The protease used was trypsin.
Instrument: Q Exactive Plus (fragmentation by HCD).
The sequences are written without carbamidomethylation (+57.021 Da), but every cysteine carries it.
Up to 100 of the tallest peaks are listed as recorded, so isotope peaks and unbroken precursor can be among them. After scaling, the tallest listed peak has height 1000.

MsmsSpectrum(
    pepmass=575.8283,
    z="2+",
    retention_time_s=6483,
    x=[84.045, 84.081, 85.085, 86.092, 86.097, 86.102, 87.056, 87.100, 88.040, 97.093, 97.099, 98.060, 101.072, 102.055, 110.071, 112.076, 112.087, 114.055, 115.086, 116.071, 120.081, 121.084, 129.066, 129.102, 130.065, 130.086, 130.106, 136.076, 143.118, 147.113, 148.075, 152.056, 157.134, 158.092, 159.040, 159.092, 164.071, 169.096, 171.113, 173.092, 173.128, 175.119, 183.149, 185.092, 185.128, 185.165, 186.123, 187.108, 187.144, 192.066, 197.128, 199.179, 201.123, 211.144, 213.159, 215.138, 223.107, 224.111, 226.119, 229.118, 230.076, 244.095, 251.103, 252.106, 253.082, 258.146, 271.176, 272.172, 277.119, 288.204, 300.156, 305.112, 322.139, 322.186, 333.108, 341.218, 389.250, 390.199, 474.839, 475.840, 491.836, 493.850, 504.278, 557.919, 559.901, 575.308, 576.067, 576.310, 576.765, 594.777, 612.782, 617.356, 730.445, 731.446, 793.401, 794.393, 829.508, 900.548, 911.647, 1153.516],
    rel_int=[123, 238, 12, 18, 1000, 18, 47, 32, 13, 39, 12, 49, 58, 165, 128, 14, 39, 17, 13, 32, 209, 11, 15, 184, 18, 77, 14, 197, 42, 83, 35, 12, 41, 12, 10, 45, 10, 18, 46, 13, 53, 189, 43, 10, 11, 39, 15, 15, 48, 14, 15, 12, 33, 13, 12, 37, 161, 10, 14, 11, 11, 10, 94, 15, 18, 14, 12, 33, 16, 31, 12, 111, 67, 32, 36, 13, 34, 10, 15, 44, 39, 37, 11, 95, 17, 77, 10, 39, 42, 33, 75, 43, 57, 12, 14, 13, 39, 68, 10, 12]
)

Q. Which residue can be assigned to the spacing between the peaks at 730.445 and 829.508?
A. The match is valine (V): gap 99.063, residue mass 99.068.

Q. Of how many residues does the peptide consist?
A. Residue count: 10.

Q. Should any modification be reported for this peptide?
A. No modification to report.

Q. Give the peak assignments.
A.
m/z 86.097: imm(L/I)
m/z 87.100: imm(L/I) 13C
m/z 88.040: imm(D)
m/z 112.087: imm(R-NH3)
m/z 136.076: imm(Y)
m/z 143.118: int AV-CO
m/z 158.092: y1-NH3
m/z 171.113: int AV
m/z 175.119: y1
m/z 185.165: int VL-CO
m/z 187.144: int TL-CO
m/z 197.128: int TL-H2O
m/z 201.123: int ID-CO
m/z 213.159: int VL
m/z 215.138: int TL
m/z 223.107: a2
m/z 224.111: a2 13C
m/z 229.118: int ID
m/z 251.103: b2
m/z 252.106: b2 13C
m/z 271.176: y2-NH3
m/z 288.204: y2
m/z 322.139: b3
m/z 389.250: y3
m/z 504.278: y4
m/z 617.356: y5
m/z 730.445: y6
m/z 731.446: y6 13C
m/z 829.508: y7
m/z 900.548: y8

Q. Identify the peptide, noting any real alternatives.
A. SYAVLIDTLR, 99%

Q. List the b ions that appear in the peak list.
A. b2 and b3.

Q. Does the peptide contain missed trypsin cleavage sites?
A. No, none.